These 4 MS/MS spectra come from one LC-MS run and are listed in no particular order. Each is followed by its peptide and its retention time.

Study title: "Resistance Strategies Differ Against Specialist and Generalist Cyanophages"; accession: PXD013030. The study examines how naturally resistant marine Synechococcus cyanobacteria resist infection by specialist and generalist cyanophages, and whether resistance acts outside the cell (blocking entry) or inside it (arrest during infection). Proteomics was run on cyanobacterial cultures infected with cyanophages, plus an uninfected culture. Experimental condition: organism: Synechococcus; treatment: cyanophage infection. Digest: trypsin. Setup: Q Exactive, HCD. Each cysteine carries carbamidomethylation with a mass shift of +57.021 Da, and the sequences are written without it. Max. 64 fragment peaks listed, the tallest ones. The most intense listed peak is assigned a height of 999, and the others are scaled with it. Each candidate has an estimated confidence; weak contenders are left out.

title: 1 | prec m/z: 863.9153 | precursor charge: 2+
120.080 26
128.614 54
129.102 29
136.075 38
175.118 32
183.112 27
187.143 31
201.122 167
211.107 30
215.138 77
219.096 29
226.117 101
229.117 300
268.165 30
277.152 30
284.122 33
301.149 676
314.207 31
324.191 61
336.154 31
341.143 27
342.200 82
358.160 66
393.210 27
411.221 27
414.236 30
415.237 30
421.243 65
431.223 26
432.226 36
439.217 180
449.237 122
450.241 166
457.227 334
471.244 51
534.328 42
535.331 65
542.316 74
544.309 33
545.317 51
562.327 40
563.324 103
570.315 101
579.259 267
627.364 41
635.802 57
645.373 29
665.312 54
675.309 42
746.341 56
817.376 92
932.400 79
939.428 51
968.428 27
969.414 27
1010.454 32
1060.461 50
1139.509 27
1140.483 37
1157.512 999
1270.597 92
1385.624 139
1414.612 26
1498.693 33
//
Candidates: {"EVIDLPQDAANRGEAE": 0.99}
Fragment assignments: a2 (201.122), b2-H2O (211.107), y2 (219.096), int(PQ) (226.117), b2 (229.117), a3 (314.207), b3-H2O (324.191), int(PQD) (341.143), b3 (342.200), b4-H2O (439.217), b4 (457.227), a5 (542.316), b5 (570.315), y11²⁺ (579.259), y12²⁺ (635.802), y6 (675.309), y7 (746.341), y8 (817.376), y9 (932.400), y10 (1060.461), y11-H2O (1139.509), y11-NH3 (1140.483), y11 (1157.512), y12 (1270.597), y13 (1385.624), y14 (1498.693)
RT: 132.7 min

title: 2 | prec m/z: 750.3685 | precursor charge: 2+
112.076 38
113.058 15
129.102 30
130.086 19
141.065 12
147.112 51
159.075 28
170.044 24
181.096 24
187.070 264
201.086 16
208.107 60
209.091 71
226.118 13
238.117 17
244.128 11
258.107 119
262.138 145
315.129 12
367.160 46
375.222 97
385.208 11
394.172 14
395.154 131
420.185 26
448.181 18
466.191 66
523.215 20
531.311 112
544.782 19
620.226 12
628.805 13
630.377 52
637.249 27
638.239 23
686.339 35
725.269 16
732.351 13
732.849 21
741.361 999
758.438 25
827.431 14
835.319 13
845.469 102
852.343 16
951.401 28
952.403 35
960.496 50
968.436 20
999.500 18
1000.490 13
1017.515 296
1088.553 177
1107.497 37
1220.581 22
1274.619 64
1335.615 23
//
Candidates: {"QPGEAGDSQVK[Formyl]IDK": 0.90}
Fragment assignments: y1-H2O (129.102), y1-NH3 (130.086), y1 (147.112), int(GE-CO) (159.075), int(GE) (187.070), int(EA) (201.086), b2-H2O (208.107), b2-NH3 (209.091), b2 (226.118), y2-H2O (244.128), int(GEA) (258.107), y2 (262.138), int(GEAG) (315.129), y3 (375.222), int(K[Formyl]ID) (385.208), b4-H2O (394.172), b4-NH3 (395.154), b5-NH3 (466.191), b6-NH3 (523.215), y4 (531.311), y10²⁺ (544.782), y12-H2O²⁺ (628.805), y5 (630.377), b7-H2O (637.249), b7-NH3 (638.239), y13²⁺ (686.339), b8-NH3 (725.269), precursor-H2O²⁺ (741.361), y6 (758.438), y7 (845.469), b9-H2O (852.343), b10-NH3 (952.403), y8 (960.496), y9-H2O (999.500), y9-NH3 (1000.490), y9 (1017.515), y10 (1088.553), b11-H2O (1107.497), b12-H2O (1220.581), y12 (1274.619), b13-H2O (1335.615)
RT: 85.0 min

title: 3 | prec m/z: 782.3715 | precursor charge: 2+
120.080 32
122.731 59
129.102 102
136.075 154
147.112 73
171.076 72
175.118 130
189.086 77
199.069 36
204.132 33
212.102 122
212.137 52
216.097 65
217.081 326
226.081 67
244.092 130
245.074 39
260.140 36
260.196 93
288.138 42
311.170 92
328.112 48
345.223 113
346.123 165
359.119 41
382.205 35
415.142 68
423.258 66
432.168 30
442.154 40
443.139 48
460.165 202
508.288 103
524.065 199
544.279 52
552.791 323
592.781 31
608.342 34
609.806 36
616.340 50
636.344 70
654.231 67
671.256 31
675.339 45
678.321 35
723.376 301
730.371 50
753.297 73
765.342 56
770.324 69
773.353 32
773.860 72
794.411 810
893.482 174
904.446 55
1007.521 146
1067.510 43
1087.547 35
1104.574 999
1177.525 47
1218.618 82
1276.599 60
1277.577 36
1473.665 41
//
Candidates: {"TDENPNVASQYGIR": 0.99}
Fragment assignments: imm Y (136.075), y1 (175.118), a2 (189.086), b2-H2O (199.069), int(NP) (212.102), int(SQ) (216.097), b2 (217.081), int(EN-H2O) (226.081), int(EN) (244.092), int(DE) (245.074), int(PNV) (311.170), b3-H2O (328.112), y3 (345.223), b3 (346.123), int(DEN) (359.119), int(PNVA) (382.205), a4 (432.168), b4-H2O (442.154), b4-NH3 (443.139), b4 (460.165), y4 (508.288), y10-NH3²⁺ (544.279), y10²⁺ (552.791), y11²⁺ (609.806), y5 (636.344), b6-NH3 (654.231), b6 (671.256), y6 (723.376), b7-NH3 (753.297), b7 (770.324), precursor-NH3²⁺ (773.860), y7 (794.411), y8 (893.482), y9 (1007.521), y10-NH3 (1087.547), y10 (1104.574), y11 (1218.618)
RT: 120.1 min

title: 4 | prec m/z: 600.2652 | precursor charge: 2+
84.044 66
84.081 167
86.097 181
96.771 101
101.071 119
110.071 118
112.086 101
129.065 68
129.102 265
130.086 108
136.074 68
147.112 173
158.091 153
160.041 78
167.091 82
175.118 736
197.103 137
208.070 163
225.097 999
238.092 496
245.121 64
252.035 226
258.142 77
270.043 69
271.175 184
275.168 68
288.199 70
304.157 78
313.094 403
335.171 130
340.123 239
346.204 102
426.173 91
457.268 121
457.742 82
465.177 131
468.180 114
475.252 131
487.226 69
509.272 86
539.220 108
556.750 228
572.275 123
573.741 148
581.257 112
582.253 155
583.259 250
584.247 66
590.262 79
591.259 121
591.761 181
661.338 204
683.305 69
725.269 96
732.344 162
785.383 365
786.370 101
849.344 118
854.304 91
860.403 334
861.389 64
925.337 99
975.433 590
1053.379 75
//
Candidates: {"SHDGAAADEAQK": 0.99}
Fragment assignments: imm E-H2O (84.044), imm K-NH3 (84.081), imm Q (101.071), imm H (110.071), int(GA) (129.065), y1-H2O (129.102), y1-NH3 (130.086), y1 (147.112), a2 (197.103), b2 (225.097), y2-NH3 (258.142), y2 (275.168), b3 (340.123), y3 (346.204), b5 (468.180), y4 (475.252), b6 (539.220), y11²⁺ (556.750), precursor-H2O²⁺ (591.259), precursor-NH3²⁺ (591.761), b8 (725.269), y7 (732.344), y8-H2O (785.383), y8-NH3 (786.370), y9 (860.403), y10 (975.433)
RT: 45.4 min